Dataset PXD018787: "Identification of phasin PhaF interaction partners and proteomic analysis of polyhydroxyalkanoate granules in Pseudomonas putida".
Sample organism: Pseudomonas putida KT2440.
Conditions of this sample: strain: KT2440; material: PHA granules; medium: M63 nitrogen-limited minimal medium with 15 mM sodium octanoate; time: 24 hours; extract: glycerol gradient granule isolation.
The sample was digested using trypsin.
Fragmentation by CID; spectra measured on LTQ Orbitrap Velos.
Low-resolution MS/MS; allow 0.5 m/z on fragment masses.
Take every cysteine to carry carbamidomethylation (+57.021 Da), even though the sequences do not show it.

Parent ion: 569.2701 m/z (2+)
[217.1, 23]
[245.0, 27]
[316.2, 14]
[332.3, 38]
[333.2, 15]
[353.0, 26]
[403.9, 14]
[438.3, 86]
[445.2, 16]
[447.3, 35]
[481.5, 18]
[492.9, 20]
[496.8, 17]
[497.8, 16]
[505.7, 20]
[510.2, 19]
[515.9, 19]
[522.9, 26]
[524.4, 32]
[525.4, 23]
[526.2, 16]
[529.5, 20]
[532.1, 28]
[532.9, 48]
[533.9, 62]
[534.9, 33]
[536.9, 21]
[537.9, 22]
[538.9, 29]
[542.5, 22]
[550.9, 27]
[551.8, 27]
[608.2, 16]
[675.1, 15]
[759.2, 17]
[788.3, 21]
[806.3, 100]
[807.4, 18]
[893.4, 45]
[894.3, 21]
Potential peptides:
1) DESPTYINAK, 0.98
Elemental formula: C49H76N12O19; Theoretical neutral mass: 1136.5350 Da; Precursor mass error: -8.2 ppm; Bond coverage: 5 of 9; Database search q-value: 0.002; Stretches of unproven order: D1-E2, P4-T5, N8-K10
Fragment ions: {"332.3": "y3+", "445.2": "y4+", "608.2": "y5+", "403.9": "y7++", "893.4": "y8+", "447.3": "y8++", "245.0": "b2+", "675.1": "b6-H2O+", "217.1": "a2+", "788.3": "b7-H2O+ or y7-H2O+", "806.3": "y7+ or b7+", "894.3": "y8+ 13C"}